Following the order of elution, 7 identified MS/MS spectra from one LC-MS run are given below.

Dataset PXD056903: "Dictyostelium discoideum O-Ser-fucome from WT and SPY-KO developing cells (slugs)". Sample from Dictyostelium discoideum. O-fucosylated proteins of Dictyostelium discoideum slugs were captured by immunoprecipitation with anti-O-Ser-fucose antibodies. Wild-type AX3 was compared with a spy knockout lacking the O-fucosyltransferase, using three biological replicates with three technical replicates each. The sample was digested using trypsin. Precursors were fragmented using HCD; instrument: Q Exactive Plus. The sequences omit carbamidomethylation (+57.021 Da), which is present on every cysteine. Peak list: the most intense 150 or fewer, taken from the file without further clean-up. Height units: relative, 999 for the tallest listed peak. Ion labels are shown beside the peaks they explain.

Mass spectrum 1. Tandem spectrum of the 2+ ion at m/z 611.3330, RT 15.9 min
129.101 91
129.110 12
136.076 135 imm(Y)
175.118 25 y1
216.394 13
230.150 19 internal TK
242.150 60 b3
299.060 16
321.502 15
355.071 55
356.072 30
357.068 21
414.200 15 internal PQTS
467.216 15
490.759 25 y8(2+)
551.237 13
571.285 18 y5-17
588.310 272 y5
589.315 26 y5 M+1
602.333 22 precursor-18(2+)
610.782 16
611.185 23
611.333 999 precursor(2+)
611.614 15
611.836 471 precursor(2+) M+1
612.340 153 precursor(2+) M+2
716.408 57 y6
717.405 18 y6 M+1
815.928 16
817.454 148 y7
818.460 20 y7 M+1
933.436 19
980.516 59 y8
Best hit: AGLYTKPQTSR
How sure: confident, 99%
Calculated mass: 1220.6513 Da
Bond coverage: 5 of 10
Taxon: Dictyostelium discoideum

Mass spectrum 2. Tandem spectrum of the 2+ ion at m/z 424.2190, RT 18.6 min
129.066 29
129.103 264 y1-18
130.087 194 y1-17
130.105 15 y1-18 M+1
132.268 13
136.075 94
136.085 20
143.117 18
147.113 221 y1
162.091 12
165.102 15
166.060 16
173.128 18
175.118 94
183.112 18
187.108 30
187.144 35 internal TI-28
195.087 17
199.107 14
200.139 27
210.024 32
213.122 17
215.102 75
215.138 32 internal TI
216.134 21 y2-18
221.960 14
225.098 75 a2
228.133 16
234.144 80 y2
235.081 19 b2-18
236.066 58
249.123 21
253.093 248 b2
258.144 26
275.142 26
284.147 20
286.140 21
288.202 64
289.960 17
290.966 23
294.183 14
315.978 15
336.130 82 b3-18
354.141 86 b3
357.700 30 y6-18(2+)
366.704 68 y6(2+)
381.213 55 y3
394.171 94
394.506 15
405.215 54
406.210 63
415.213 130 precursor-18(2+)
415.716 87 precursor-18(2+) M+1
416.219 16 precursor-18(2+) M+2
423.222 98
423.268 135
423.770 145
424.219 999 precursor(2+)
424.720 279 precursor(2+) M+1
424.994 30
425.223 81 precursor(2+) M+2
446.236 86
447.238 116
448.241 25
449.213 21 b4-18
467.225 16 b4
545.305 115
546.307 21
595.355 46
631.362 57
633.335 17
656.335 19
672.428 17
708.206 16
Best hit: DHTIFSK
How sure: confident, 99%
Calculated mass: 846.4236 Da
Bond coverage: 6 of 6
Taxon: Dictyostelium discoideum

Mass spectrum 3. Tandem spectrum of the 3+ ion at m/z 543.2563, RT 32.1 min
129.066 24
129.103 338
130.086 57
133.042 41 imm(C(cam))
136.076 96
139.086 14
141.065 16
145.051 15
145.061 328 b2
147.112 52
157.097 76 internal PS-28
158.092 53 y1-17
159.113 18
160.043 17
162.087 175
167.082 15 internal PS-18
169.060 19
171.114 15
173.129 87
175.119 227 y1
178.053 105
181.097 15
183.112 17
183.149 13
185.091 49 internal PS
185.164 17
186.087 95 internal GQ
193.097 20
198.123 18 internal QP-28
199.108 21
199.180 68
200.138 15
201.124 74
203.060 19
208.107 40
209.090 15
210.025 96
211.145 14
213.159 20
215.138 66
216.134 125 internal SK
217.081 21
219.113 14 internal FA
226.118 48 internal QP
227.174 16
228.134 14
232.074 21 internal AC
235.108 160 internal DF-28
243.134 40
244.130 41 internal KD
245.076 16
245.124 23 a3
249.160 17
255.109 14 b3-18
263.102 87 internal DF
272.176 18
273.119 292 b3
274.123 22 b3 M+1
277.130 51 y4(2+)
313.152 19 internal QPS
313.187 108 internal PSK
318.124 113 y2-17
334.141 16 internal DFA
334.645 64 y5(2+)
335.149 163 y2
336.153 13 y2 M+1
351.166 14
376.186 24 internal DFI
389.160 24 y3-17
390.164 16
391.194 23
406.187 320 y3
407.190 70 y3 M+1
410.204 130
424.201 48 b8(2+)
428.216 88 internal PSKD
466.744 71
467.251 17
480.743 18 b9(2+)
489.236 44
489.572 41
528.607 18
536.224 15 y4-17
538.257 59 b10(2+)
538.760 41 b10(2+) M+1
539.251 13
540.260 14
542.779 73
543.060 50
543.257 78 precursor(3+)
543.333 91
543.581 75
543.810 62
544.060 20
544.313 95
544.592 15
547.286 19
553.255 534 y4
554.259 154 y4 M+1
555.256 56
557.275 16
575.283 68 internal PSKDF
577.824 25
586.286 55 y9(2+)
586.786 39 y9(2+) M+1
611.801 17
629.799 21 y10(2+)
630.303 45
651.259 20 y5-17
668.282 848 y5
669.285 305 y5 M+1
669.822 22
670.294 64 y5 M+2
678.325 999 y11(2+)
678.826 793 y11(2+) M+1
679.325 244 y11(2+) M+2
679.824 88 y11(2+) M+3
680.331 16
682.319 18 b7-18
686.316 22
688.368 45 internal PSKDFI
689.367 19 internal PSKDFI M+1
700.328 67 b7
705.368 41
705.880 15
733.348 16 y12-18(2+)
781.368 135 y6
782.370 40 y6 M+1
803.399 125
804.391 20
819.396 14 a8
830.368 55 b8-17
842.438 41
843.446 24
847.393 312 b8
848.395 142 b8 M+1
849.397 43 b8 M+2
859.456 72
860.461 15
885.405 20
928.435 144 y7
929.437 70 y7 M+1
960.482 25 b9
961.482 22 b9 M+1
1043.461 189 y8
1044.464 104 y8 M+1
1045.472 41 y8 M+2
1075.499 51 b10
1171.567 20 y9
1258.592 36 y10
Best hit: SGQPSKDFIDFACR
How sure: confident, 99%
Calculated mass: 1626.7460 Da
Bond coverage: 12 of 13
Taxon: Dictyostelium discoideum

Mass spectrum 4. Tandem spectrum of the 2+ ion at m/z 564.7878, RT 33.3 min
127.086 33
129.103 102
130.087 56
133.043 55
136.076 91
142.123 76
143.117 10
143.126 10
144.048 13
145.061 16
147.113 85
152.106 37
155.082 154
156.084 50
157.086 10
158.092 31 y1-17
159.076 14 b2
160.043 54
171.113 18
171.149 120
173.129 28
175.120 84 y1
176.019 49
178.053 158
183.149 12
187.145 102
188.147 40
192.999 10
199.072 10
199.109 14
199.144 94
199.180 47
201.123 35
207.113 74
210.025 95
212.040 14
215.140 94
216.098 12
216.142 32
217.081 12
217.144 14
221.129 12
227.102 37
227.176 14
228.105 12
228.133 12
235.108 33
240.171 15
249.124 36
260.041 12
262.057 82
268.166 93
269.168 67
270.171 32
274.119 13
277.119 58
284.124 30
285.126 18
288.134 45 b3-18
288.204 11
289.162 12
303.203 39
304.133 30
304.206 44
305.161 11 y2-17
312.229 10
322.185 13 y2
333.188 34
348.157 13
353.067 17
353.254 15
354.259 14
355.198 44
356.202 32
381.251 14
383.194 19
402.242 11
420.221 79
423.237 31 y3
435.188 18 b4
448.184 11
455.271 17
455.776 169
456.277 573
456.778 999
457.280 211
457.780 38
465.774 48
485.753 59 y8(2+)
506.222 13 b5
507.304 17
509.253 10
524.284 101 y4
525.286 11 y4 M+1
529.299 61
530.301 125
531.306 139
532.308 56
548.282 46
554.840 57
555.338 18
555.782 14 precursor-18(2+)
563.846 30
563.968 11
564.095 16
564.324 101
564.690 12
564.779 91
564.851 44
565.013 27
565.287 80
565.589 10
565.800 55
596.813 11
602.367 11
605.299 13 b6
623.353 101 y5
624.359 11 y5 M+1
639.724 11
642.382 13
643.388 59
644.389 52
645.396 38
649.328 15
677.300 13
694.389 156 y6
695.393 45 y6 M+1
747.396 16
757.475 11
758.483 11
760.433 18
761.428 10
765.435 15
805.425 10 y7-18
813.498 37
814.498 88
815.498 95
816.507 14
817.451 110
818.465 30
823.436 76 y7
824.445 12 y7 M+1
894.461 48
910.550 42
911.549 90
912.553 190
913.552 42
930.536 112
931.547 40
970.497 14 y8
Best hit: ASFEAVTTFR
How sure: fairly confident, 90%
Calculated mass: 1127.5611 Da
Bond coverage: 8 of 9
Taxon: Dictyostelium discoideum

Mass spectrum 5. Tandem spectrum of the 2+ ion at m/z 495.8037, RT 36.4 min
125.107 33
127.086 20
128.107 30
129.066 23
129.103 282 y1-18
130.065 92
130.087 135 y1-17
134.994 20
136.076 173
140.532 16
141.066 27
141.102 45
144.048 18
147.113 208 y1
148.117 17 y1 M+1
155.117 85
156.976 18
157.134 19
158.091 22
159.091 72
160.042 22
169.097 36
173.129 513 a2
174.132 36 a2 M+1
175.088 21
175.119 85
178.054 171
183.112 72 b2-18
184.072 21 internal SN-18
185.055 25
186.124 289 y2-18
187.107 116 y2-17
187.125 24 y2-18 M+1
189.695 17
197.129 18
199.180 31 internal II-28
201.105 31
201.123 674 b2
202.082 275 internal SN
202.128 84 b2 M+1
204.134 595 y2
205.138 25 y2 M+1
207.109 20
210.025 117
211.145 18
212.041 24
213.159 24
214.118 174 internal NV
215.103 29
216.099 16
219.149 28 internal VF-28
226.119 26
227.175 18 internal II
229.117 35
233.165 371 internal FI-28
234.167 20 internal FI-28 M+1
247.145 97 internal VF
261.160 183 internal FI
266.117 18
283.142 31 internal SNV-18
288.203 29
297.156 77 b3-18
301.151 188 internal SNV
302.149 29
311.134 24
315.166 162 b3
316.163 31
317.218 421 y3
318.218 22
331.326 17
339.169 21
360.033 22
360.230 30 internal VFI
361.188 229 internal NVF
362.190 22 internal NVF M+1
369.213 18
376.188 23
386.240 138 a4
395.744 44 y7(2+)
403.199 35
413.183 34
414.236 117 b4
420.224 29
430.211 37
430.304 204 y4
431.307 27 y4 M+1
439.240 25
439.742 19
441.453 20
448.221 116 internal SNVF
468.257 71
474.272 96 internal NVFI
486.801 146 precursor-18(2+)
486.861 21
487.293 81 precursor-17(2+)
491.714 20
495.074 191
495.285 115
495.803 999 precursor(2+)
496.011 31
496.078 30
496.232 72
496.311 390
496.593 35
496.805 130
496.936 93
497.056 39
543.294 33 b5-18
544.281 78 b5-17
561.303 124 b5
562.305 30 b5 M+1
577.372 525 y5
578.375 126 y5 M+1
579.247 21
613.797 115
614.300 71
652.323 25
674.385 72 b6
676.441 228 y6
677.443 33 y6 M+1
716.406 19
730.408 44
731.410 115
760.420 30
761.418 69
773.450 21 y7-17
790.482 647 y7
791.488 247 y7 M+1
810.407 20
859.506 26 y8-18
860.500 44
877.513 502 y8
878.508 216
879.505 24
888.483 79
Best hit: LSNVFIIGK
How sure: confident, 99%
Calculated mass: 989.5910 Da
Bond coverage: 8 of 8
Taxon: Dictyostelium discoideum

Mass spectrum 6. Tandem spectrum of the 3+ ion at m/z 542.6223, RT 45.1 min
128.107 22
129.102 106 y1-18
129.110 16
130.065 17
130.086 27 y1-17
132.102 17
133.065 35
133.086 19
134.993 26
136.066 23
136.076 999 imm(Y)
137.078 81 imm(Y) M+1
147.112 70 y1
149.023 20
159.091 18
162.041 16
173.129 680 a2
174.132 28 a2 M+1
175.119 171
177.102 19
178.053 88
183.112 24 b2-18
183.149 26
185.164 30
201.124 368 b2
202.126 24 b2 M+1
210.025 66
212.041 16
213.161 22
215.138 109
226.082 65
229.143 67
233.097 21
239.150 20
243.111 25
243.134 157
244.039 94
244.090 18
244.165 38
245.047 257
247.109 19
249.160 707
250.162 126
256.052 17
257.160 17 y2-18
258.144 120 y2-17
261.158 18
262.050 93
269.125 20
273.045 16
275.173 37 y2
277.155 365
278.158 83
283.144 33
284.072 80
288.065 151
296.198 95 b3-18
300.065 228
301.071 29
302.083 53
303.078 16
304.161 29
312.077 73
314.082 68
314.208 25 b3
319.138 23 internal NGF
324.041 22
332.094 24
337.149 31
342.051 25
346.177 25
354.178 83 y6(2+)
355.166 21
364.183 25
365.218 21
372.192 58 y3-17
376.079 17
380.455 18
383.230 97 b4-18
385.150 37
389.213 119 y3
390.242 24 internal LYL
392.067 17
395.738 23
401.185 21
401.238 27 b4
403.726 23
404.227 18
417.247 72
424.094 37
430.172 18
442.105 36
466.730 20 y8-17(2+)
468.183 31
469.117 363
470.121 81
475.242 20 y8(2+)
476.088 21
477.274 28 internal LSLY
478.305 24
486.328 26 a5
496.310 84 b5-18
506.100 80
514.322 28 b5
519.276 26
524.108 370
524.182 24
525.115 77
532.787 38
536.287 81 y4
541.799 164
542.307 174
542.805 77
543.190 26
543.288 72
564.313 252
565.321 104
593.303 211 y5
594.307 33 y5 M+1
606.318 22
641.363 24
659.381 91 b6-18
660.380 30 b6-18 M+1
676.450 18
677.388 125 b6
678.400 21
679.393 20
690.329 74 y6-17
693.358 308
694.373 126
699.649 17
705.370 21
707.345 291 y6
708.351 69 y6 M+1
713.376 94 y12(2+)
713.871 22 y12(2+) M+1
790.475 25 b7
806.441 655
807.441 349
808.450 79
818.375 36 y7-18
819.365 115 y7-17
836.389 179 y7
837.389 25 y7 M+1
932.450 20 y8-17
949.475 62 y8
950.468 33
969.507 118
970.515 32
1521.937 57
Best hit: TVLSLYLENGFNQK
How sure: confident, 99%
Calculated mass: 1624.8461 Da
Bond coverage: 12 of 13
Taxon: Dictyostelium discoideum

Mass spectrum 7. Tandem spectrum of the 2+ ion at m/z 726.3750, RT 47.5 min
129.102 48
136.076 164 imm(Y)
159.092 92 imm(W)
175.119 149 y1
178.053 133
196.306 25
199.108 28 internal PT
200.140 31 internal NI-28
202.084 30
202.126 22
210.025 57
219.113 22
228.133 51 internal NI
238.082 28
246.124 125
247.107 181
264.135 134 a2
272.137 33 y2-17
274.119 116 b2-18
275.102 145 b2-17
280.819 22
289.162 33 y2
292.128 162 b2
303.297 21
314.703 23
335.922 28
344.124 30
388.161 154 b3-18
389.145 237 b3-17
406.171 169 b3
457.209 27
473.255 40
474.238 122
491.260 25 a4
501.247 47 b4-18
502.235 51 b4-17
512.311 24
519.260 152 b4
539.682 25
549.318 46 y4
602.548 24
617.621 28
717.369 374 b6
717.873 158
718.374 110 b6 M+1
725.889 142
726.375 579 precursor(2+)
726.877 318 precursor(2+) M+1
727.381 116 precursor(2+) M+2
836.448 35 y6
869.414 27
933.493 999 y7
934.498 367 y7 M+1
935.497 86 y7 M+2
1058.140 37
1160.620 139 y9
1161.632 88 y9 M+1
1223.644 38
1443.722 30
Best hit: QYNIPTWFLNR
How sure: confident, 99%
Calculated mass: 1450.7357 Da
Bond coverage: 8 of 10
Taxon: Dictyostelium discoideum